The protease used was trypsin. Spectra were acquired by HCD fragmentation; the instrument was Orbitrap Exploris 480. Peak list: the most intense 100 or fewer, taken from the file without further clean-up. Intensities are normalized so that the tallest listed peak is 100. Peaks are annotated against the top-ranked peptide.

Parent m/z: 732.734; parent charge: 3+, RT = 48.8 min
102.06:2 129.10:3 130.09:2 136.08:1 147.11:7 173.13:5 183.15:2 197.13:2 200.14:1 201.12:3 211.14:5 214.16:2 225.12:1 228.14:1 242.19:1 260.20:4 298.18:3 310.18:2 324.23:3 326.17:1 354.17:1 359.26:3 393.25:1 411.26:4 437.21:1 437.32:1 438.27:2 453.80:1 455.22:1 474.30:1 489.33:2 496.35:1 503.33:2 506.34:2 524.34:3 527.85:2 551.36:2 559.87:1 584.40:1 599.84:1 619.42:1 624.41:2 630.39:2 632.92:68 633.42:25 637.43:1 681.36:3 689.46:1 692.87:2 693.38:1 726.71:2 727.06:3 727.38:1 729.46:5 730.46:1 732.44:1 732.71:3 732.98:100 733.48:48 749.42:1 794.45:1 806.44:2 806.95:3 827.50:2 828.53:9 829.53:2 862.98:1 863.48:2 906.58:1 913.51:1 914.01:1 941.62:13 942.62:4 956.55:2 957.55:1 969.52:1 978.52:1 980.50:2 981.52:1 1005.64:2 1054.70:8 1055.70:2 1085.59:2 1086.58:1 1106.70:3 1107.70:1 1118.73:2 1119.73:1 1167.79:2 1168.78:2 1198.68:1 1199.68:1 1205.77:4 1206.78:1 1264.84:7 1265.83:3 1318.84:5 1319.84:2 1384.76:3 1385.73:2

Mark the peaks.
147.11 y1, 310.18 y2, 438.27 y3, 551.36 y4, 827.50 y6, 956.55 y7, 1085.59 y8, 1198.68 y9, 599.84 y9 2+, 1384.76 y11, 692.87 y11 2+, 749.42 y12 2+, 806.44 y13 2+, 862.98 y14 2+, 913.51 y15 2+, 129.10 y1-H2O, 130.09 y1-NH3, 969.52 y16-NH3 2+, 225.12 b2-NH3, 354.17 b3-NH3, 455.22 b4-NH3, 681.36 b6-H2O, 794.45 b7-H2O, 980.50 b9-H2O, 214.16 a2, 727.06 prec-NH3 3+, 102.06 imm. E, 136.08 imm. Y, 693.38 y11 2+ iso1, 806.95 y13 2+ iso1, 863.48 y14 2+ iso1, 914.01 y15 2+ iso1, 957.55 y7 iso1, 1199.68 y9 iso1

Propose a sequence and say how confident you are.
{"QLETINIGELEEYILKYK": "99%"}
Further peaks fit a co-eluting peptide: SLPLLLVVRDVLK, charge 2, m/z 732.98; its peaks: 201.12 b2, 260.20 y2, 298.18 b3, 359.26 y3, 411.26 b4, 474.30 y4, 524.34 b5, 630.39 y5, 637.43 b6, 729.46 y6, 828.53 y7, 941.62 y8, 1054.70 y9, 1106.70 b10, 1167.79 y10, 1205.77 b11, 1264.84 y11, 1318.84 b12